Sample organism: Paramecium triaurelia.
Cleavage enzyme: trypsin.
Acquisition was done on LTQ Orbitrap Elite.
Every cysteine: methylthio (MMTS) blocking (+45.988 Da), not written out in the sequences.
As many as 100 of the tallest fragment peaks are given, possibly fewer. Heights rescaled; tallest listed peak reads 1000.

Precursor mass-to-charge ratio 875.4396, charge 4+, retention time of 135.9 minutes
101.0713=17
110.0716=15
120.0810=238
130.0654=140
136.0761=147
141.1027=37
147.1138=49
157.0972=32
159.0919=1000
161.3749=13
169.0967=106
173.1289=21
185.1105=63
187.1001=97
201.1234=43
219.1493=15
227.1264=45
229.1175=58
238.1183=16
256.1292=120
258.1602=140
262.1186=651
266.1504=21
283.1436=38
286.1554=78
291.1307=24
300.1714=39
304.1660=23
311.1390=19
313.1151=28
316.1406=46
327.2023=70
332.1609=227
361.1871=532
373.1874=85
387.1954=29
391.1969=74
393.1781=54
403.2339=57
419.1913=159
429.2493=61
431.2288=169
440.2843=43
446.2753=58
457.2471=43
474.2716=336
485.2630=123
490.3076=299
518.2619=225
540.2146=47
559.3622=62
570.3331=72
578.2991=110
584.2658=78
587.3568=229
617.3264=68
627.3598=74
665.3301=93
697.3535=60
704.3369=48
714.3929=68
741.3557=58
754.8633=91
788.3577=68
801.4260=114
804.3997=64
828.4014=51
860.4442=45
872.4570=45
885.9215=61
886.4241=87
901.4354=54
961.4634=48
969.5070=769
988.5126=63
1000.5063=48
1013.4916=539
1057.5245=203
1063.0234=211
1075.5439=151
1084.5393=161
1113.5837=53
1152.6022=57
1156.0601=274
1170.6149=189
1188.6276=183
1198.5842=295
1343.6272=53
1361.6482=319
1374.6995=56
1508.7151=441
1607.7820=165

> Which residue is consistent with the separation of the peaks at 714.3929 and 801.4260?
Taking the difference yields 87.0331, in agreement with serine (S), residue mass 87.0320.

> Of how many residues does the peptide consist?
Residues: 31.

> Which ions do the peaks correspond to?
[(147.1138, "y(1)"), (490.3076, "y(4)"), (627.3598, "y(5)"), (714.3929, "y(6)"), (801.4260, "y(7)"), (872.4570, "y(8)"), (969.5070, "y(9)"), (485.2630, "y(9)++"), (1084.5393, "y(10)"), (1198.5842, "y(11)"), (1361.6482, "y(12)"), (1508.7151, "y(13)"), (754.8633, "y(13)++"), (1607.7820, "y(14)"), (804.3997, "y(14)++"), (885.9215, "y(15)++"), (1013.4916, "y(18)++"), (1063.0234, "y(19)++"), (1156.0601, "y(20)++"), (262.1186, "b(2)"), (361.1871, "b(3)"), (474.2716, "b(4)"), (587.3568, "b(5)"), (860.4442, "b(8)"), (988.5126, "b(9)"), (1075.5439, "b(10)"), (1188.6276, "b(11)"), (1374.6995, "b(12)"), (1343.6272, "y(12)-H2O"), (961.4634, "y(17)-NH3++"), (457.2471, "b(4)-NH3"), (570.3331, "b(5)-NH3"), (1057.5245, "b(10)-H2O"), (1170.6149, "b(11)-H2O"), (446.2753, "a(4)"), (559.3622, "a(5)"), (141.1027, "internal PA-CO"), (169.0967, "internal PA"), (173.1289, "internal SL-CO"), (201.1234, "internal SL"), (238.1183, "internal SPA-H2O"), (256.1292, "internal SPA"), (258.1602, "internal WV-CO"), (283.1436, "internal FY-CO"), (286.1554, "internal WV"), (300.1714, "internal LW"), (311.1390, "internal FY"), (327.2023, "internal NVL"), (332.1609, "internal PAY"), (373.1874, "internal WVS"), (419.1913, "internal SPAY"), (431.2288, "internal PAYV"), (440.2843, "internal NVLL"), (578.2991, "internal PAYVF"), (741.3557, "internal PAYVFY"), (101.0713, "immonium Q"), (110.0716, "immonium H"), (120.0810, "immonium F"), (136.0761, "immonium Y"), (159.0919, "immonium W"), (886.4241, "y(15)++ isotope")]

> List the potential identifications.
FNVLLGTDQSLWVSPAYVFYNDPASSHPFVK
Est. probability: 0.99

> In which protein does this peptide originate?
H-type lectin domain-containing protein (POCTA_138.1.T0940066, A0A8S1WJM2, Paramecium octaurelia), residues 200 to 230 (not unique: other genes encoding it, 2).